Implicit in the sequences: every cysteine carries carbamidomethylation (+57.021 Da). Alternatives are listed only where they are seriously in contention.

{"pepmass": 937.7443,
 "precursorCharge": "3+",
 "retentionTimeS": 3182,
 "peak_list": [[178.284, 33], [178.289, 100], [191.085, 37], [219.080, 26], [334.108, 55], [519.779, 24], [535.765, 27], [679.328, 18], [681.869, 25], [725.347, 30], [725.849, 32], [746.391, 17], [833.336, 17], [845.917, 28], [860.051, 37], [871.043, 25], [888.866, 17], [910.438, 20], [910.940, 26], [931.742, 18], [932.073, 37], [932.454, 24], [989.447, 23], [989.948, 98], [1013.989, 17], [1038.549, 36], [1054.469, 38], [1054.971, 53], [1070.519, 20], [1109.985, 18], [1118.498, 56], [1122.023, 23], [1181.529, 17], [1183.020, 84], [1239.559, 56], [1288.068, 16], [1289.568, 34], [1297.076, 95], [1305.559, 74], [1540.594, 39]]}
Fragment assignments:
* 679.328 = y6
* 725.347 = y12++
* 725.849 = y12++ 13C
* 845.917 = y14++
* 888.866 = b14++
* 910.438 = y15++
* 910.940 = y15++ 13C
* 931.742 = prec-H2O+++
* 932.073 = prec-H2O+++ 13C
* 1054.971 = y17++
Likeliest peptide: SM(ox)DLEQ(-nh3)ECEQLREELNETNSETK
Match confidence: 35%
Measured neutral mass: 2810.211 Da

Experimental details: Origin (species): Escherichia coli. Recorded for this sample: fraction: peptide SEC fraction 8. The protein sample was treated with trypsin for digestion. MS/MS on Orbitrap Fusion Lumos, fragmentation by HCD.